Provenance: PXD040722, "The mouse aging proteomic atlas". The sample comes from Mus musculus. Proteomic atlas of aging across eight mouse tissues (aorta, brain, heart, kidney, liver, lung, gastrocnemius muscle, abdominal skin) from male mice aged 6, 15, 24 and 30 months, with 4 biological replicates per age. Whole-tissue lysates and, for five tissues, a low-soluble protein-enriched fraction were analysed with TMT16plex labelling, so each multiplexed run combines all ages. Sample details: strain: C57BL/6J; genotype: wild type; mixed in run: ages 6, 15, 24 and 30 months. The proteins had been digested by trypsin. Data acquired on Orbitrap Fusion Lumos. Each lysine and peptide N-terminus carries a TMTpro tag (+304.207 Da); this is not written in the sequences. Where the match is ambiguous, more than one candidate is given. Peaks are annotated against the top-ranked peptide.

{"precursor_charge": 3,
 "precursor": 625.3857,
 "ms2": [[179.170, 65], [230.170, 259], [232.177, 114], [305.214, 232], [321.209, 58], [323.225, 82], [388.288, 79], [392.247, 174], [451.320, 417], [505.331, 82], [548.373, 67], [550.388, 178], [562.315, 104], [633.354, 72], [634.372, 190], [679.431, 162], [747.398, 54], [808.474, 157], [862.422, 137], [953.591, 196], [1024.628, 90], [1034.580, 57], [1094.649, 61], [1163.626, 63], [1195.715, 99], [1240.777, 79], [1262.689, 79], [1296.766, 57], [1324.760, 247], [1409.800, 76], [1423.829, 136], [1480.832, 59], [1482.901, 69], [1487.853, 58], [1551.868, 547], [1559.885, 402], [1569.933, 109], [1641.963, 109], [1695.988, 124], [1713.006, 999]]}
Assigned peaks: 305.214 tag ion, 392.247 b1+, 451.320 y1+, 505.331 b2+, 550.388 y2+, 634.372 b3+, 679.431 y3+, 808.474 y4+, 1195.715 b5+, 1240.777 y5+, 1296.766 a6+, 1324.760 b6+, 1423.829 b7+, 1482.901 y7+
Sequence: SIEKEEVK, 0.99
PTMs: only the fixed ones; Bond coverage: 7 of 7; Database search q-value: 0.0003; Precursor neutral mass: 1873.135 Da; Order not fixed by the main ion series: none